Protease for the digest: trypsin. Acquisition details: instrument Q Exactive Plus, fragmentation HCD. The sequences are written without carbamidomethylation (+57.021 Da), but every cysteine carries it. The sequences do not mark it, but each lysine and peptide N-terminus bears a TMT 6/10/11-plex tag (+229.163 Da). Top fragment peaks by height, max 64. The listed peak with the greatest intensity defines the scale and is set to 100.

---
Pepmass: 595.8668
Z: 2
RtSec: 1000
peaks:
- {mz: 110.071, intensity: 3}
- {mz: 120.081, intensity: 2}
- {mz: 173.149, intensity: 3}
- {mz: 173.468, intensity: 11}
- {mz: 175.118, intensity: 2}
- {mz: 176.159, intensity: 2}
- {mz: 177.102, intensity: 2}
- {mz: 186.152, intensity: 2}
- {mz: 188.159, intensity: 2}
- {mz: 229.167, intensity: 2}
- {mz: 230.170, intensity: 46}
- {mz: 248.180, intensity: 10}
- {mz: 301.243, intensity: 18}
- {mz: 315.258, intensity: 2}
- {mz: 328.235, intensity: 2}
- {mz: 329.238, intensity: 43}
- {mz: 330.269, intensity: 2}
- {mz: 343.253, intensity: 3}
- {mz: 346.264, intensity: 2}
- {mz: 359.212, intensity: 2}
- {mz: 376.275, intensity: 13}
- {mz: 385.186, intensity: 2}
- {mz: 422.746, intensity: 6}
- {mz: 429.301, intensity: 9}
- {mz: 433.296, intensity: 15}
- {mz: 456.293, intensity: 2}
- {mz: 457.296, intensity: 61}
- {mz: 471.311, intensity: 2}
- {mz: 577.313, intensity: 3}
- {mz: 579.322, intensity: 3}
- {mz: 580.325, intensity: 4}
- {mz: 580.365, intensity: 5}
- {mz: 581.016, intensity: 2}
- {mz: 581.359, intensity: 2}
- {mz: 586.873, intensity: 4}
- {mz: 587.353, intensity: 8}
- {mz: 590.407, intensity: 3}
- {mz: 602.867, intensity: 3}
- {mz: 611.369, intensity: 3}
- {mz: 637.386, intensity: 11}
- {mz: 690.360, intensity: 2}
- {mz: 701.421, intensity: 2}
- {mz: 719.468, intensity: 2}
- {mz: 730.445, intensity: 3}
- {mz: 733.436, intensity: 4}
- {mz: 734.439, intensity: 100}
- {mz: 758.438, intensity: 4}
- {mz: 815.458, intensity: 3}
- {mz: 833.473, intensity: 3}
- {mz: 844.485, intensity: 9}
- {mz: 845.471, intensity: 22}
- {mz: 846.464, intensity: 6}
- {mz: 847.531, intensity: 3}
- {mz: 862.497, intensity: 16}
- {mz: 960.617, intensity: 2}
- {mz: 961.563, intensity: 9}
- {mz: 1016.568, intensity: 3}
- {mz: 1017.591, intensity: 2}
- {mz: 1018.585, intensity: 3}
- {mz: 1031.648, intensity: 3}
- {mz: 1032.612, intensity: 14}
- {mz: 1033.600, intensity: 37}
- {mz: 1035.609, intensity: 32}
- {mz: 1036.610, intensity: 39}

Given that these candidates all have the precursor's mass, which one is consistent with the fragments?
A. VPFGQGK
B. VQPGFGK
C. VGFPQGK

Option B.

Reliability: 0.99
Peak labels:
734.439,y5
457.296,b2
230.170,whole tag
329.238,b1
845.471,y6-NH3
301.243,a1
862.497,y6
433.296,y2
376.275,y1
637.386,y4
429.301,a2
587.353,p-NH3++
580.365,y3
758.438,b5
815.458,b6
611.369,b4
730.445,a5
120.081,immonium F
359.212,y5-NH3++